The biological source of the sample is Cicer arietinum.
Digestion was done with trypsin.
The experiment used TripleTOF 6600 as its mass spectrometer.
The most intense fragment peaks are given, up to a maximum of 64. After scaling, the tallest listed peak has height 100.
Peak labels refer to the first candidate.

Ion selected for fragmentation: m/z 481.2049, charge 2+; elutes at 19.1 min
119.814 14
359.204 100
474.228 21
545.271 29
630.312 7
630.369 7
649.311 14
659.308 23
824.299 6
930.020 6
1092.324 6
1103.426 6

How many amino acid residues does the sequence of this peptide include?
The peptide is 8 residues long.

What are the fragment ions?
359.204 → y3 +PSR
474.228 → y4 +D
545.271 → y5 +A
659.308 → y6 +N

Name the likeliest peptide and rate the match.
#1 [Acetyl]-MENADPSR 0.99

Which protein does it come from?
Delta-1-pyrroline-5-carboxylate synthase (LOC101490622, A0A1S3EAM4), residues 1 to 8.

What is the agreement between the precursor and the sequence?
The error is -1.9 ppm, given a calculated m/z of 481.2058.

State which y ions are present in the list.
y3, y4, y5 and y6.